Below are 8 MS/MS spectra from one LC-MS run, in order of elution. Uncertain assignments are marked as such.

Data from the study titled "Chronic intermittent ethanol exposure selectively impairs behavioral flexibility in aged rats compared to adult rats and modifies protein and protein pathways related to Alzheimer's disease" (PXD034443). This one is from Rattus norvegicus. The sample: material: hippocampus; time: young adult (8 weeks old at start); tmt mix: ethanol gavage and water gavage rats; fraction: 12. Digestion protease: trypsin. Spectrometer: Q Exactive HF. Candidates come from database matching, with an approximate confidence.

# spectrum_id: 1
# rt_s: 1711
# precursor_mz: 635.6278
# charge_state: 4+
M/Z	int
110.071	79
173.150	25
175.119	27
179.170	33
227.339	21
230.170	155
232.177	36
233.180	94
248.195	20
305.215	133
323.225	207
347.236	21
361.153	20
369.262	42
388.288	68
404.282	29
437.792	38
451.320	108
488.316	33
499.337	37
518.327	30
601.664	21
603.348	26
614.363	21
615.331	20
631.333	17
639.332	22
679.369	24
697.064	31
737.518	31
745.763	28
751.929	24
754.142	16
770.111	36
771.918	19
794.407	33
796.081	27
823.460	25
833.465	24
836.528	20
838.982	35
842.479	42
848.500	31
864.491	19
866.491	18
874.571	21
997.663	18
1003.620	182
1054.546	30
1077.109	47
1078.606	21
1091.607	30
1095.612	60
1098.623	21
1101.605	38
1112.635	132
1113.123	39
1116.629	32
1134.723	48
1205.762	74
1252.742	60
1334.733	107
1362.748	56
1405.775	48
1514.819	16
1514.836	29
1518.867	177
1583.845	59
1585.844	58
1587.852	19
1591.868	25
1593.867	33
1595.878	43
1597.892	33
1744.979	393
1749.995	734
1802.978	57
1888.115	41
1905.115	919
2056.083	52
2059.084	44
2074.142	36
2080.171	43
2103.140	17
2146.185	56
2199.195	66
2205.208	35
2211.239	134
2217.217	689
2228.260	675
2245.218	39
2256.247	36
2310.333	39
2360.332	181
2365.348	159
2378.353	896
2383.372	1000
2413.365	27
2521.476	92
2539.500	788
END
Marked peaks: y1 at 451.320 | y3 at 997.663 | y3^2 at 499.337 | y4 at 1134.723 | y5 at 1205.762 | y8^2 at 833.465 | y9 at 1802.978 | y9^3 at 601.664 | b1 at 737.518 | b1^2 at 369.262 | b2 at 874.571 | b2^2 at 437.792 | b3 at 1003.620 | b4^2 at 603.348 | b5 at 1334.733 | b6 at 1405.775 | b7^2 at 771.918 | b9^3 at 697.064 | y7-H2O at 1518.867 | p at 2539.500 | immonium H at 110.071 | tag ion at 305.215
ID: [TMTpro]-K[TMTpro]HEW[Oxidation]EAHNK[TMTpro]K[TMTpro]
Reliability: tentative, 40%
Runners-up: n/a
Observed mass: 2538.482 Da

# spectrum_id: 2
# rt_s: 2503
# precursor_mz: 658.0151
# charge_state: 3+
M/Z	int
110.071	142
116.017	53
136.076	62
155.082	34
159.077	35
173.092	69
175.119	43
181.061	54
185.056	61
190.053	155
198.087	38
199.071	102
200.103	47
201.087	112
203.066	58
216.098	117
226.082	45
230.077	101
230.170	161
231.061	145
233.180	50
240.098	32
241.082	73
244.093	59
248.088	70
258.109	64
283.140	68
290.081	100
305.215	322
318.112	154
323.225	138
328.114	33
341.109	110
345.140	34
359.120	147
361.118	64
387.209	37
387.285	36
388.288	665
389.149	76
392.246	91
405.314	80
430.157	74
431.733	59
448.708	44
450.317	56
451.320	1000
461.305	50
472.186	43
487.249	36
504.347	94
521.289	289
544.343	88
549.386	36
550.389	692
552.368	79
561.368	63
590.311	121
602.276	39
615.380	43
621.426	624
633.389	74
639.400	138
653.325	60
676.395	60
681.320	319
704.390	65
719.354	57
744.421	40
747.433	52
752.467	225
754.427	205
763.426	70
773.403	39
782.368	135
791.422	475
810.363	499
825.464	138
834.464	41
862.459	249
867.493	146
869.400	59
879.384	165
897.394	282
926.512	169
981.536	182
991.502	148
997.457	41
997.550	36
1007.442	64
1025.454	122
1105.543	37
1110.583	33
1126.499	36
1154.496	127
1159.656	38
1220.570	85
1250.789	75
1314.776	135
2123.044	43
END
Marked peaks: y1 at 451.320 | y2 at 550.389 | y3 at 621.426 | y4 at 752.467 | y5 at 867.493 | y6 at 981.536 | y7 at 1110.583 | b2 at 231.061 | b3 at 359.120 | b4 at 791.422 | b5 at 862.459 | b5^2 at 431.733 | b6 at 991.502 | b7 at 1105.543 | b8 at 1220.570 | b3-H2O at 341.109 | b4-H2O^2 at 387.209 | b6-H2O^2 at 487.249 | b8-NH3^2 at 602.276 | a2 at 203.066 | a4 at 763.426 | a5 at 834.464 | internal-DMA at 318.112 | internal-NDM at 361.118 | internal-AEND at 430.157 | internal-K[TMTpro]AE-H2O at 615.380 | internal-K[TMTpro]AE at 633.389 | internal-DQK[TMTpro] at 676.395 | internal-DQK[TMTpro]A at 747.433 | tag ion at 305.215
ID: DDQK[TMTpro]AENDMAVK[TMTpro]
Reliability: confident, 99%
Runners-up: n/a
Chemical formula: C70[13C]14H140N18[15N]4O29S | Observed mass: 1971.023 Da | Residues whose order the peaks leave open: none

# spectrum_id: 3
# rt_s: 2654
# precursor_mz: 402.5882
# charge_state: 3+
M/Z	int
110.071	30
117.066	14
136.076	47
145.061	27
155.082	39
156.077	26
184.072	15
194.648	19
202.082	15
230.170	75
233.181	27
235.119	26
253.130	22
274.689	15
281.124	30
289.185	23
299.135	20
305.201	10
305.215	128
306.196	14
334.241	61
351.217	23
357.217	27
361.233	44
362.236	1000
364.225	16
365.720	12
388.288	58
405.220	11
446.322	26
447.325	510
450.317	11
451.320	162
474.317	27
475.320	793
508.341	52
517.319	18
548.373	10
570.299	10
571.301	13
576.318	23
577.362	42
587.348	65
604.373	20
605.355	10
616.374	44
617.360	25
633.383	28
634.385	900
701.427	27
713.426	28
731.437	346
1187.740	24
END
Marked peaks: y1 at 451.320 | y2 at 508.341 | y3 at 577.362 | y3^2 at 289.185 | y4 at 634.385 | y5 at 731.437 | b1 at 362.236 | b2 at 475.320 | y4-H2O at 616.374 | y4-NH3 at 617.360 | y5-H2O at 713.426 | y5-H2O^2 at 357.217 | a1 at 334.241 | a2 at 447.325 | internal-PG at 155.082 | internal-GS[Dehydrated]G at 184.072 | internal-PGS[Dehydrated]G at 281.124 | tag ion at 305.215
ID: [TMTpro]-GLPGS[Dehydrated]GK[TMTpro]
Reliability: fairly confident, 90%
Runners-up: n/a
Chemical formula: C42[13C]14H94N10[15N]4O14 | Observed mass: 1204.743 Da | Residues whose order the peaks leave open: none

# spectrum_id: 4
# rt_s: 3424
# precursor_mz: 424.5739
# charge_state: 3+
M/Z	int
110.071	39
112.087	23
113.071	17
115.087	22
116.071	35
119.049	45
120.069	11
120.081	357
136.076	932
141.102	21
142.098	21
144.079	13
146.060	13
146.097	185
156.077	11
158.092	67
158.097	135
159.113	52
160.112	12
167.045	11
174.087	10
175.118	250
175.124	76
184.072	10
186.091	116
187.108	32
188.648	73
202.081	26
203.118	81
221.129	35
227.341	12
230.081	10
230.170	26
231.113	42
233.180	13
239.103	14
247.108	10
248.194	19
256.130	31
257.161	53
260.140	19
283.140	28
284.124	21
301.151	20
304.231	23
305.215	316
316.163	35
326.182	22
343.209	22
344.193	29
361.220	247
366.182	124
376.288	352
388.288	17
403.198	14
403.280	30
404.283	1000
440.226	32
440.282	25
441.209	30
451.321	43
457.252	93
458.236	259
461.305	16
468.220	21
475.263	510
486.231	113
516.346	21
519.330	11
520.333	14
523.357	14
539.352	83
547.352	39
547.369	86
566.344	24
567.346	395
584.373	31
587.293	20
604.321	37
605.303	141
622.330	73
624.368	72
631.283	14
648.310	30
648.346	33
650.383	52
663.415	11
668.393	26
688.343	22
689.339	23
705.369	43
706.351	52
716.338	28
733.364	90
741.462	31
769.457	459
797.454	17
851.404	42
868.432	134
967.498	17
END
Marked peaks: y1 at 175.118 | y3 at 361.220 | y4 at 475.263 | y5 at 622.330 | y6 at 705.369 | y7 at 868.432 | b1 at 404.283 | b2 at 567.346 | b3 at 650.383 | b4 at 797.454 | y1-NH3 at 158.092 | y2-NH3 at 257.161 | y3-H2O at 343.209 | y3-NH3 at 344.193 | y4-H2O at 457.252 | y4-NH3 at 458.236 | y5-H2O at 604.321 | y5-NH3 at 605.303 | y6-NH3 at 688.343 | y7-NH3 at 851.404 | a1 at 376.288 | a2 at 539.352 | a4 at 769.457 | internal-SV-CO at 159.113 | internal-NS-CO at 174.087 | internal-NS-H2O at 184.072 | internal-SV at 187.108 | internal-NS at 202.081 | internal-T[Dehydrated]F-CO at 203.118 | internal-T[Dehydrated]F at 231.113 | internal-YT[Dehydrated] at 247.108 | internal-NSV-H2O at 283.140 | internal-NSV at 301.151 | immonium R-NH3 at 112.087 | immonium F at 120.081 | immonium Y at 136.076 | tag ion at 305.215
ID: [TMTpro]-VYT[Dehydrated]FNSVR
Reliability: fairly confident, 90%
Runners-up: n/a
Chemical formula: C53[13C]7H91N13[15N]2O15 | Observed mass: 1270.700 Da | Residues whose order the peaks leave open: S6-V7

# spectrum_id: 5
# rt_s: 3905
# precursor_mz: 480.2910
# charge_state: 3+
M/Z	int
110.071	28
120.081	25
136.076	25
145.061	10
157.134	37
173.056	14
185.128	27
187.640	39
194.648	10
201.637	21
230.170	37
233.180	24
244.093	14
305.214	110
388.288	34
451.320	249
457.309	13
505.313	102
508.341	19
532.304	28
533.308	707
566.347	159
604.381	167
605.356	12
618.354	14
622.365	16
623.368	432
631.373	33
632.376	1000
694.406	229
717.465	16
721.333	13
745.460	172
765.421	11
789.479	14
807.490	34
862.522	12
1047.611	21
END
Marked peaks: y1 at 451.320 | y2 at 566.347 | y3 at 623.368 | y4 at 694.406 | y5 at 807.490 | b2 at 533.308 | b3 at 632.376 | b4 at 745.460 | y3-H2O at 605.356 | y5-H2O at 789.479 | a2 at 505.313 | a3 at 604.381 | a4 at 717.465 | internal-GD-CO at 145.061 | internal-LA-CO at 157.134 | internal-GD at 173.056 | internal-LA at 185.128 | internal-AGD at 244.093 | tag ion at 305.214
ID: [TMTpro]-PMVLAGDK[TMTpro]
Reliability: confident, 99%
Runners-up: n/a
Chemical formula: C52[13C]14H113N11[15N]4O17S | Observed mass: 1437.851 Da | Residues whose order the peaks leave open: P1-M2

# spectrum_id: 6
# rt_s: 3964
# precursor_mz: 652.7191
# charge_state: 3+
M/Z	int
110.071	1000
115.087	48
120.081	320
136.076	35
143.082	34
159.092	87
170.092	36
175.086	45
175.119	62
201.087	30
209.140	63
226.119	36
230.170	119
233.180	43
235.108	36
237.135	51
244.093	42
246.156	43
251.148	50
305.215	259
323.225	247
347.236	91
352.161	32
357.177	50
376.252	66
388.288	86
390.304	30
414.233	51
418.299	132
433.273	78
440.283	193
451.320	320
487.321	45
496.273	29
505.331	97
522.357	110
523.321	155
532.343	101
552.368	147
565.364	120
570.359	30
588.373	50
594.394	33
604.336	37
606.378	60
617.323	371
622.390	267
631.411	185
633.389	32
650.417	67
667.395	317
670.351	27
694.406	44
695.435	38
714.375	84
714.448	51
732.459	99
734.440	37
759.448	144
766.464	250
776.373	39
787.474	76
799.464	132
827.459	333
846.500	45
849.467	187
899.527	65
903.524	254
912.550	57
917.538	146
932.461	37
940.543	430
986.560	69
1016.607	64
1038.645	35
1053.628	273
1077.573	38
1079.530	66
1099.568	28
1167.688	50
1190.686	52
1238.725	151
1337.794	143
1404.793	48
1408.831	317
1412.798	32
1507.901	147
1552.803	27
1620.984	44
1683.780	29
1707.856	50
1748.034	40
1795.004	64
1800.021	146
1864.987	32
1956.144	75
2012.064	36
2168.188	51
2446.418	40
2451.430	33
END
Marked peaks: y1 at 451.320 | y2 at 552.368 | y3 at 667.395 | y4 at 766.464 | y5 at 903.524 | y6 at 1016.607 | b1 at 433.273 | b3 at 617.323 | b4 at 714.375 | b5 at 827.459 | b6 at 940.543 | b7 at 1053.628 | b8 at 1190.686 | b10 at 1404.793 | a5 at 799.464 | a6 at 912.550 | p at 1956.144 | internal-HVD at 352.161 | immonium H at 110.071 | tag ion at 305.215
ID: [TMTpro]-QSN[Ammonia-loss]PLLIHVDTK[TMTpro]
Reliability: leaning, 70%
Runners-up: n/a
Observed mass: 1955.135 Da

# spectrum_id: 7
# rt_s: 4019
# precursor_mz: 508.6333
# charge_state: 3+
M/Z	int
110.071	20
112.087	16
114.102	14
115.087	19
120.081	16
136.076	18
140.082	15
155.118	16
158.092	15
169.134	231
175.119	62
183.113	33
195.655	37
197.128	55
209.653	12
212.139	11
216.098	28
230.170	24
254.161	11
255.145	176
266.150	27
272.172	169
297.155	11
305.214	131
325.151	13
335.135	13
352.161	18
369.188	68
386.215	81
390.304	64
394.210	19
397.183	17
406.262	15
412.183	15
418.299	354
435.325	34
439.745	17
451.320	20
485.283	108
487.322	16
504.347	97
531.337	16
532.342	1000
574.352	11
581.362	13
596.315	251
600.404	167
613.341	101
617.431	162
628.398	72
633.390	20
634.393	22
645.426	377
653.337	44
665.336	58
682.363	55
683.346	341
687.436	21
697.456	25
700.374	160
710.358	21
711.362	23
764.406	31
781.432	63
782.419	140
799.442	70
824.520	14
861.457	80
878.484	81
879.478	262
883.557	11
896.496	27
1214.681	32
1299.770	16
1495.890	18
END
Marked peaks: none made
ID: none found
Observed mass: 1522.878 Da

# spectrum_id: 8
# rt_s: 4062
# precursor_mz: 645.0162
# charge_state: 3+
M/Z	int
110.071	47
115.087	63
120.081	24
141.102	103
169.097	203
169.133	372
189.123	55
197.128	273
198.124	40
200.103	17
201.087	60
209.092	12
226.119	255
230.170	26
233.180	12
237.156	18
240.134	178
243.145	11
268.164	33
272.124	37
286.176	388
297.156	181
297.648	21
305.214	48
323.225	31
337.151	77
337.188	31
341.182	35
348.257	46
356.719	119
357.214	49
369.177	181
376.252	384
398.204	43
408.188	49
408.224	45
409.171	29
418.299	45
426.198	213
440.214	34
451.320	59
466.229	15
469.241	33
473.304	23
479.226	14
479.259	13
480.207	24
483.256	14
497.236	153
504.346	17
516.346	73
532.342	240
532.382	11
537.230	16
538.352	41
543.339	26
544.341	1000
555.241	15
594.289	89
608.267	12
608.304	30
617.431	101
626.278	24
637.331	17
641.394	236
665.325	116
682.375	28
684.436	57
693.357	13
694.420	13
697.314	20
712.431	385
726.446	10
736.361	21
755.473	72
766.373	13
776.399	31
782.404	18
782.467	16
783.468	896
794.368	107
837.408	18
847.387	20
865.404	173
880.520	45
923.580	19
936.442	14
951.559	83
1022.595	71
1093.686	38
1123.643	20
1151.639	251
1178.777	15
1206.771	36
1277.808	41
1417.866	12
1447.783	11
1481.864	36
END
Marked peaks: y2 at 189.123 | y3 at 286.176 | y4 at 357.214 | y8 at 782.404 | b1 at 376.252 | b2 at 473.304 | b3 at 544.341 | b4 at 641.394 | b5 at 712.431 | b6 at 783.468 | b7 at 880.520 | b8 at 951.559 | b9 at 1022.595 | b10 at 1151.639 | b13 at 1447.783 | y3-H2O at 268.164 | b5-H2O at 694.420 | a1 at 348.257 | a3 at 516.346 | a5 at 684.436 | a6 at 755.473 | a10 at 1123.643 | internal-PA-CO at 141.102 | internal-PA at 169.097 | internal-PV-CO at 169.133 | internal-PV at 197.128 | internal-PQ-CO at 198.124 | internal-QA at 200.103 | internal-AE at 201.087 | internal-PQ at 226.119 | internal-APA at 240.134 | internal-AAE at 272.124 | internal-PQA at 297.156 | internal-PAPA at 337.188 | internal-PAAE at 369.177 | internal-PAPAA at 408.224 | internal-AEPQ at 426.198 | internal-PAAEP at 466.229 | internal-PAAPAA at 479.259 | internal-PQAEA at 497.236 | internal-PAAEPQ at 594.289 | tag ion at 305.214
ID: [TMTpro]-APAPAAPAAEPQAEAPVA
Reliability: confident, 99%
Runners-up: n/a
Chemical formula: C80[13C]7H138N20[15N]2O27 | Observed mass: 1932.027 Da | Residues whose order the peaks leave open: P11-A13, V17-A18